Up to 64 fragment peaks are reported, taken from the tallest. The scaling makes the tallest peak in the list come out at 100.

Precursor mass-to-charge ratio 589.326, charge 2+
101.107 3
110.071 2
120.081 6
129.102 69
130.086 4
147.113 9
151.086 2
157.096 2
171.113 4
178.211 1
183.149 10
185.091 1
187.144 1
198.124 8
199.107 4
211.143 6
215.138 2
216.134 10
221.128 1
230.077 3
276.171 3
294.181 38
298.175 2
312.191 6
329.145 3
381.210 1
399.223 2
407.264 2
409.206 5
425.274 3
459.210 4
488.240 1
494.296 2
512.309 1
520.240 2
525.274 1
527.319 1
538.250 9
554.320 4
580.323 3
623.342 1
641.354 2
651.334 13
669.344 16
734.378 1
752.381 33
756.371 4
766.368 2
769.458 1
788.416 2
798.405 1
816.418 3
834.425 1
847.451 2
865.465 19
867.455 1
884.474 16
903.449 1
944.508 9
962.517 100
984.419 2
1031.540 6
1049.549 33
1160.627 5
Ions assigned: 147.113 -> y1; 294.181 -> y2; 409.206 -> y3; 538.250 -> y4; 651.334 -> y5; 752.381 -> y6; 865.465 -> y7; 962.517 -> y8; 1049.549 -> y9; 525.274 -> y9^2; 216.134 -> b2; 527.319 -> b5; 884.474 -> b8; 1031.540 -> b9; 129.102 -> y1-18; 130.086 -> y1-17; 276.171 -> y2-18; 520.240 -> y4-18; 734.378 -> y6-18; 847.451 -> y7-18; 944.508 -> y8-18; 198.124 -> b2-18; 199.107 -> b2-17; 312.191 -> b6-17^2; 101.107 -> a1; 580.323 -> p-18^2; 157.096 -> internal-SP-28; 183.149 -> internal-PL-28; 185.091 -> internal-SP; 187.144 -> internal-LT-28; 211.143 -> internal-PL; 215.138 -> internal-LT; 298.175 -> internal-SPL; 399.223 -> internal-SPLT; 425.274 -> internal-PLTL; 459.210 -> internal-TLED; 554.320 -> internal-PLTLE; 669.344 -> internal-PLTLED; 120.081 -> immonium F
Matches: {"KSPLTLEDFK": 0.99}
PTMs: none; Formula: C54H88N12O17; Calculated monoisotopic mass: 1176.6390 Da; Matched intensity: 90%; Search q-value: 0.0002; Measured neutral mass: 1176.637 Da; Stretches of unproven order: none

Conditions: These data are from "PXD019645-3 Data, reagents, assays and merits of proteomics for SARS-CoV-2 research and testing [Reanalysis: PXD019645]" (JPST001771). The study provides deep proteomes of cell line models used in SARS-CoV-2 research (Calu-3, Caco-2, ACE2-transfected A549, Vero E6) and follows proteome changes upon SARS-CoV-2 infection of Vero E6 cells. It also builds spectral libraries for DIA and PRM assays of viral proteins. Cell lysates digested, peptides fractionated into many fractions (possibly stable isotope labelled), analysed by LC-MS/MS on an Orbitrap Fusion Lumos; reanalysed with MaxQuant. Sample conditions: material: cells. Protein digestion was performed with trypsin. The data come from Orbitrap Fusion Lumos.